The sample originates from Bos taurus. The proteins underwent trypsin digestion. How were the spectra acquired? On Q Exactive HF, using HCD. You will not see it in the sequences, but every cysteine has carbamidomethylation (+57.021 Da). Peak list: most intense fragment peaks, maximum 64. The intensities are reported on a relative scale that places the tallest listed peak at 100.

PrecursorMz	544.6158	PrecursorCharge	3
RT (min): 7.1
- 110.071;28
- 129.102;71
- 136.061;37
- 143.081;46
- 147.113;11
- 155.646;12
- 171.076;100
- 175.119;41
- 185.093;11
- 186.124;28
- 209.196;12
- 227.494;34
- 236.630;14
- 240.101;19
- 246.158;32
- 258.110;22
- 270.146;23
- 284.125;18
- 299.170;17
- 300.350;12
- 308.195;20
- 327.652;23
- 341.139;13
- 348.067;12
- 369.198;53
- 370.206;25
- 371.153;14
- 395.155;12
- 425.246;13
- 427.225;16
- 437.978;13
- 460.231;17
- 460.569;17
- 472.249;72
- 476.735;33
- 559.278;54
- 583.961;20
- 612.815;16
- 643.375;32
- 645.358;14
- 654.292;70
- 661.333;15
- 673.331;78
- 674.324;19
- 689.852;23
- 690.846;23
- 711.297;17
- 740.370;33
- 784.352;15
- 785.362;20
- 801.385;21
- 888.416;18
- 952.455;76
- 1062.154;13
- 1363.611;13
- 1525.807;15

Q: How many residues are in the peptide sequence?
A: 15 amino acid residues.

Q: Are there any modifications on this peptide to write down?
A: None.

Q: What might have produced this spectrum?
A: KKDTAVTSQNSPEAR, confident

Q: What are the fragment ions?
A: {"y1 +R": 175.119, "y2 +A": 246.158, "y4 +PE": 472.249, "y4++": 236.630, "y5 +S": 559.278, "y6 +N": 673.331, "y7 +Q": 801.385, "y8 +S": 888.416, "b2++ +KK": 129.102, "b6": 643.375, "y7-NH3": 784.352}

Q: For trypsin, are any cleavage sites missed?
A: Yes: after K1 and K2 (2 in all).

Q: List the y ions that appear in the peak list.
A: y1, y2, y4, y5, y6, y7 and y8.

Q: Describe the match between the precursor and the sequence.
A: From the calculated m/z, 544.6164, an error of -1.2 ppm follows.

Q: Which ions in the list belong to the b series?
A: b2 and b6.